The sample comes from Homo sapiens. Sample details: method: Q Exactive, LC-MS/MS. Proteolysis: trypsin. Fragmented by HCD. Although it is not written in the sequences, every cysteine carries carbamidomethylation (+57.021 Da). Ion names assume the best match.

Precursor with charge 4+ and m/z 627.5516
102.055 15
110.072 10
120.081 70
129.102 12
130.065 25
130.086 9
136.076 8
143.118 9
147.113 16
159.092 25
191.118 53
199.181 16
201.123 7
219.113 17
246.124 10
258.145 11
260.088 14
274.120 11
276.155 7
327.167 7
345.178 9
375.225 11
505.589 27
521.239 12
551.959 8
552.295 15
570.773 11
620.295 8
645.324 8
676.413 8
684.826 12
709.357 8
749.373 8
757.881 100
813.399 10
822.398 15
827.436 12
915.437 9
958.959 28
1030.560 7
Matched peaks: 147.113 -> y1, 276.155 -> y2, 375.225 -> y3, 645.324 -> y10++, 709.357 -> y11++, 757.881 -> y12++, 505.589 -> y12+++, 822.398 -> y13++, 915.437 -> y14++, 958.959 -> y15++, 219.113 -> b2, 129.102 -> y1-H2O, 130.086 -> y1-NH3, 258.145 -> y2-H2O, 749.373 -> y12-NH3++, 813.399 -> y13-H2O++, 191.118 -> a2, 201.123 -> internal IS, 246.124 -> internal SW-CO, 260.088 -> internal SDG, 274.120 -> internal SW, 102.055 -> E immonium, 110.072 -> H immonium, 120.081 -> F immonium, 159.092 -> W immonium
Potential peptides:
1. AFSDGISWEPQCNTRFHVVEK	0.99
Formula: C111H163N31O34S; Calculated mass: 2506.1699 Da; Bonds covered: 10 of 20; Organism: Homo sapiens